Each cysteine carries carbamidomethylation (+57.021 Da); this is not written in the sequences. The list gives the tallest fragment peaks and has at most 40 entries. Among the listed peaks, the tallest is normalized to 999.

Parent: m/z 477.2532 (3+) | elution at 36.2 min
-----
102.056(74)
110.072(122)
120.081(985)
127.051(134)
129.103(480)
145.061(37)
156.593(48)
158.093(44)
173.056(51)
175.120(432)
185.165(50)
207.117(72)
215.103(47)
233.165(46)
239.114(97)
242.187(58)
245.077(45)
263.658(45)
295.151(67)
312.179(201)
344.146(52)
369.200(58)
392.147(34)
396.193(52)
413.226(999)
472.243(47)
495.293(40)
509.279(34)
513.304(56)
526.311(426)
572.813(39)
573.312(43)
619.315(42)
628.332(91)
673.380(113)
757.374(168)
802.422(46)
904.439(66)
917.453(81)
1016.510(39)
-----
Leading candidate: GDLKVDEFITHR [secure, 99%]
Formula: C63H100N18O20 | Intensity explained: 86% | Bonds covered: 10 of 11 | Protein: S-(hydroxymethyl)glutathione dehydrogenase (FUG_LOCUS35098, A0A2H3FJD4) | Protein's organism: Gibberella zeae | Residues the ladder does not order: G1-D2
Marked peaks: immonium E 102.056, immonium H 110.072, immonium F 120.081, a2 145.061, y2++ 156.593, y1-NH3 158.093, b2 173.056, y1 175.120, y3++ 207.117, internal VD 215.103, internal TH 239.114, internal LK 242.187, internal DE 245.077, y4++ 263.658, y2-NH3 295.151, y2 312.179, internal VDE 344.146, internal DEF 392.147, y3 413.226, internal KVDE 472.243, b5-H2O 495.293, y4-NH3 509.279, b5 513.304, y4 526.311, y9++ 572.813, y9++ iso1 573.312, b11-H2O++ 619.315, b6 628.332, y5 673.380, b7 757.374, y6 802.422, b8 904.439, y7 917.453, y8 1016.510

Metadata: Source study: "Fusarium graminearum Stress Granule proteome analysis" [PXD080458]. This sample is of Fusarium graminearum origin. Recorded for this sample: extract: stress granule-enriched fraction. Digestion was done with trypsin. Tandem mass spectra were obtained on Q Exactive.